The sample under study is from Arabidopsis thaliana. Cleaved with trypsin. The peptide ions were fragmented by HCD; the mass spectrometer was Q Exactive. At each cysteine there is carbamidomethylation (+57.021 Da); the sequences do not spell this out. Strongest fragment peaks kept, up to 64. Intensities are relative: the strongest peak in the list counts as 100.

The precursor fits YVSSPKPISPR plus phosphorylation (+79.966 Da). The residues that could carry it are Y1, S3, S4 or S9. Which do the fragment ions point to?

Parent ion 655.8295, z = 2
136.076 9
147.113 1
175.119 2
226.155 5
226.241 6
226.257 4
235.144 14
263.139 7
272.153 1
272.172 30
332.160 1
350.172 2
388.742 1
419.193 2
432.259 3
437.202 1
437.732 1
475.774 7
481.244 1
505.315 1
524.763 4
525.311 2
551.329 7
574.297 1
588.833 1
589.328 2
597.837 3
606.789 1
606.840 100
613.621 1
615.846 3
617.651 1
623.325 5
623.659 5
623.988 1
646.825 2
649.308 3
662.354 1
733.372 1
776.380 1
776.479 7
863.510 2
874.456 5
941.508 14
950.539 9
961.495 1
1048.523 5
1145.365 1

The site that agrees with y5 at 649.308, b6 at 662.354 and y7 at 874.456 is S9 and not S4. Looking at b3 at 350.172, y5 at 649.308 and y7 at 874.456, the match is with S9, not with S3. The site that agrees with b2 at 263.139, y7 at 874.456 and y9 at 1048.523 is S9 and not Y1. YVSSPKPIS(ph)PR, modified at S9.

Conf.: 0.99
Fragment matches:
175.119 → y1
272.172 → y2
649.308 → y5
874.456 → y7
437.732 → y7(2+)
961.495 → y8
481.244 → y8(2+)
1048.523 → y9
524.763 → y9(2+)
574.297 → y10(2+)
263.139 → b2
350.172 → b3
437.202 → b4
662.354 → b6
551.329 → y5-H3PO4
776.479 → y7-H3PO4
388.742 → y7-H3PO4(2+)
863.510 → y8-H3PO4
432.259 → y8-H3PO4(2+)
950.539 → y9-H3PO4
475.774 → y9-H3PO4(2+)
525.311 → y10-H3PO4(2+)
332.160 → b3-H2O
419.193 → b4-H2O
941.508 → b9-H3PO4
235.144 → a2
606.840 → prec-H3PO4(2+)
646.825 → prec-H2O(2+)
226.155 → internal PK
136.076 → imm. Y